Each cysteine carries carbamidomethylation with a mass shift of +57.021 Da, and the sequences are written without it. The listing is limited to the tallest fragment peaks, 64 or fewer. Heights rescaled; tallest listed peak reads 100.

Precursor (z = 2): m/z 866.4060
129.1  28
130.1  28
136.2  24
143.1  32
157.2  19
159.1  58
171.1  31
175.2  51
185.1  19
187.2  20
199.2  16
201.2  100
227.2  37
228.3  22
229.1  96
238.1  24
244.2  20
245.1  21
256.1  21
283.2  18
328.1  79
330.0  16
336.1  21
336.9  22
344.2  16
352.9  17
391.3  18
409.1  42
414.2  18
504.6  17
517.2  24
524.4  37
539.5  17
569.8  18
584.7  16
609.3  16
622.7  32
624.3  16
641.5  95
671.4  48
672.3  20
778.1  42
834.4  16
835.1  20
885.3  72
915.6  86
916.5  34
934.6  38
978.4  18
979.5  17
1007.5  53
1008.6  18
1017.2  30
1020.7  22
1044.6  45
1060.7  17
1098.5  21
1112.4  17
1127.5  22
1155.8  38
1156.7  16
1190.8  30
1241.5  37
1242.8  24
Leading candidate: DLVVNM(ox)EPFFDAYR 99%
Monoisotopic mass: 1730.7974 Da
Precursor mass error: +0.0 ppm
Explained intensity: 35%
Bond coverage: 8 of 13
Protein match: succinate dehydrogenase (sdhB, I7G4J1)
Residues: 128-141
Protein's organism: Mycolicibacterium smegmatis
Observed mass: 1730.797 Da
Assigned peaks:
129.1  28 (none)
130.1  28 (none)
136.2  24 (Imm-Y)
143.1  32 (none)
157.2  19 (y1-H2O)
159.1  58 (none)
171.1  31 (none)
175.2  51 (y1)
185.1  19 (none)
187.2  20 (none)
199.2  16 (none)
201.2  100 (a2)
227.2  37 (none)
228.3  22 (none)
229.1  96 (b2)
238.1  24 (none)
244.2  20 (none)
245.1  21 (none)
256.1  21 (none)
283.2  18 (none)
328.1  79 (b3)
330.0  16 (none)
336.1  21 (none)
336.9  22 (none)
344.2  16 (none)
352.9  17 (none)
391.3  18 (y3-H2O)
409.1  42 (y3)
414.2  18 (none)
504.6  17 (none)
517.2  24 (none)
524.4  37 (y4)
539.5  17 (none)
569.8  18 (none)
584.7  16 (none)
609.3  16 (none)
622.7  32 (none)
624.3  16 (none)
641.5  95 (none)
671.4  48 (y5)
672.3  20 (y5 isotope)
778.1  42 (none)
834.4  16 (none)
835.1  20 (none)
885.3  72 (none)
915.6  86 (y7)
916.5  34 (y7 isotope)
934.6  38 (none)
978.4  18 (none)
979.5  17 (none)
1007.5  53 (none)
1008.6  18 (none)
1017.2  30 (none)
1020.7  22 (none)
1044.6  45 (y8)
1060.7  17 (none)
1098.5  21 (none)
1112.4  17 (none)
1127.5  22 (none)
1155.8  38 (none)
1156.7  16 (none)
1190.8  30 (none)
1241.5  37 (none)
1242.8  24 (none)

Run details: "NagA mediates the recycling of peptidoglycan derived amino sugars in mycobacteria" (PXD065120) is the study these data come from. The sample is from Mycolicibacterium smegmatis. The sample: material: whole cells; medium: Middlebrook 7H9; time: mid-exponential phase (OD600 0.8); genotype: wild type. The digestion used trypsin. Spectrometer: Orbitrap Fusion. The fragment scans are low resolution (about ±0.5 m/z).